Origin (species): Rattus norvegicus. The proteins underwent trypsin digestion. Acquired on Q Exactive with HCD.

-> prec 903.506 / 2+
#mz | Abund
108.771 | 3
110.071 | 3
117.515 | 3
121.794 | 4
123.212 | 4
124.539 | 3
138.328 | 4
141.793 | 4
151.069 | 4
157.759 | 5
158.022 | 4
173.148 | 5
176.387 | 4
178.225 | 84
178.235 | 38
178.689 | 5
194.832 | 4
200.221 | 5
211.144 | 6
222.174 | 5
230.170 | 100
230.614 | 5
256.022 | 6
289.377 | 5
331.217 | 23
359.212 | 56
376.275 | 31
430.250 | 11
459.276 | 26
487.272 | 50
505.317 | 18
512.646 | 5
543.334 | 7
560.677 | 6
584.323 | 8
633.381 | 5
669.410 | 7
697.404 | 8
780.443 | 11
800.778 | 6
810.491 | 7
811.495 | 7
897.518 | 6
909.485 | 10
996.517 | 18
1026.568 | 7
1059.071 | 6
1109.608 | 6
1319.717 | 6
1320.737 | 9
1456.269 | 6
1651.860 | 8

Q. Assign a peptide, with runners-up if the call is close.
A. [TMT6plex]-EQPILSEFQEK[TMT6plex], firm

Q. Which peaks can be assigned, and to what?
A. 211.144 -> internal PI; 230.170 -> cleaved tag; 331.217 -> a1; 359.212 -> b1; 376.275 -> y1; 459.276 -> a2; 487.272 -> b2; 505.317 -> y2; 584.323 -> b3; 633.381 -> y3; 669.410 -> a4; 697.404 -> b4; 780.443 -> y4; 810.491 -> b5; 897.518 -> b6; 909.485 -> y5; 996.517 -> y6; 1026.568 -> b7; 1109.608 -> y7

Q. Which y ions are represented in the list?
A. y1, y2, y3, y4, y5, y6 and y7.